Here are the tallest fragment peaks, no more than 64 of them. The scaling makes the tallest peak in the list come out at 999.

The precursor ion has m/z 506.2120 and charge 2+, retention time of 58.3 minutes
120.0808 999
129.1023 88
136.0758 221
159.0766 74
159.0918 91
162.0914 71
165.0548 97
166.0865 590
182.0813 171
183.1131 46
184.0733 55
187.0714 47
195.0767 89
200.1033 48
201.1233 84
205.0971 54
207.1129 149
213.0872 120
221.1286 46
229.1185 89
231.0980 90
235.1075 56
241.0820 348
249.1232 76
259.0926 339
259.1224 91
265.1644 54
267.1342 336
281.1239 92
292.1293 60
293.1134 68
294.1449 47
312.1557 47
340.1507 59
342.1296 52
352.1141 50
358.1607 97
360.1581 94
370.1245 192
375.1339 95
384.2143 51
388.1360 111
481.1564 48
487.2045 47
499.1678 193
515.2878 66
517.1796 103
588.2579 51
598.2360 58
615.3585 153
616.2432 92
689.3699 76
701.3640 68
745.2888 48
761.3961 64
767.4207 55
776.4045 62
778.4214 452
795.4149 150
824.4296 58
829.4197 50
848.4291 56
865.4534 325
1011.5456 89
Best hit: EEEEVETF
How sure: almost certain
Elemental formula: C43H62N8O20
Error: +1.4 ppm
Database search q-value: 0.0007
Precursor neutral mass: 1010.409 Da
Stretches of unproven order: none
Ions assigned:
F immonium	120.0808
y1	166.0865
internal EV-CO	201.1233
internal EV	229.1185
a2	231.0980
b2-H2O	241.0820
y2-H2O	249.1232
b2	259.0926
y2	267.1342
internal EEV-H2O	340.1507
internal EEV	358.1607
b3-H2O	370.1245
b3	388.1360
internal EEEV	487.2045
b4-H2O	499.1678
b4	517.1796
b5-H2O	598.2360
b5	616.2432
b6	745.2888

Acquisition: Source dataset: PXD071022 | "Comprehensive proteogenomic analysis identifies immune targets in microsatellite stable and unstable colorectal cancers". The sample derives from Homo sapiens. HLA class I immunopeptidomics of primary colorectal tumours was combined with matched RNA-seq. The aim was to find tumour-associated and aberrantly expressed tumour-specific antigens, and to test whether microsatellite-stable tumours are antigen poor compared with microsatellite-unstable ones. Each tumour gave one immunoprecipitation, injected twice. Conditions of this sample: material: primary tumor tissue (large intestine); clinical group: colorectal adenocarcinoma; extract: HLA class I peptides (W6/32 immunoprecipitation). Enzyme field: none; sample not digested. Which instrument? Orbitrap Ascend.